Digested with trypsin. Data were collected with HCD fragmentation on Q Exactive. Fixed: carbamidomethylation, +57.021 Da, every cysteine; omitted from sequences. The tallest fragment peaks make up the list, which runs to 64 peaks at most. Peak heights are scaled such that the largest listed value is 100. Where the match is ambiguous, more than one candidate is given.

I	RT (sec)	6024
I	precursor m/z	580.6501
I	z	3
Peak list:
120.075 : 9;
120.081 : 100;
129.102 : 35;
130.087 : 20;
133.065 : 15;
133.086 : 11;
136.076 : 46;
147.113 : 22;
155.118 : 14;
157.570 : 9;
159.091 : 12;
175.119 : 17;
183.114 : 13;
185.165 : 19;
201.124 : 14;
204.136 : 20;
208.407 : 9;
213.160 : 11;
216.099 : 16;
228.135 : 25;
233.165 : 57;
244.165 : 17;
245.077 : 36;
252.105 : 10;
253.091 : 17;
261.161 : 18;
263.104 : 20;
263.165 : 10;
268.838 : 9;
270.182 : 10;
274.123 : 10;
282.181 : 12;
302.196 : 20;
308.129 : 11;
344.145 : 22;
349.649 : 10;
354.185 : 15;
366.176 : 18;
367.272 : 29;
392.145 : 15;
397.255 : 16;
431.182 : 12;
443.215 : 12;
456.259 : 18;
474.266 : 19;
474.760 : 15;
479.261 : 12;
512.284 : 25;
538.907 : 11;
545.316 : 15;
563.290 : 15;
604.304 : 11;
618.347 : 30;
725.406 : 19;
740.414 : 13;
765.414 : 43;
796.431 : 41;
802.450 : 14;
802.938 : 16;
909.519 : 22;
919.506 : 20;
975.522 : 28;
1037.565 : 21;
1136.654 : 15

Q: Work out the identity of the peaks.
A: y1+ 147.113 | y3+ 397.255 | y4+ 512.284 | y6+ 725.406 | y7+ 796.431 | y8+ 909.519 | y9+ 1037.565 | y10+ 1136.654 | y11++ 618.347 | b2+ 261.161 | b5+ 604.304 | y1-H2O+ 129.102 | y1-NH3+ 130.087 | a2+ 233.165 | internal DEV 344.145 | internal DHL 366.176 | internal FDE 392.145 | internal DEVV 443.215 | imm F 120.081

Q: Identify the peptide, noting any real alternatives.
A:
#1 LFDEVVQLANVDHLK 0.99

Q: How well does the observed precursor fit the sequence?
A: Calc. m/z 580.6491, error +1.8 ppm.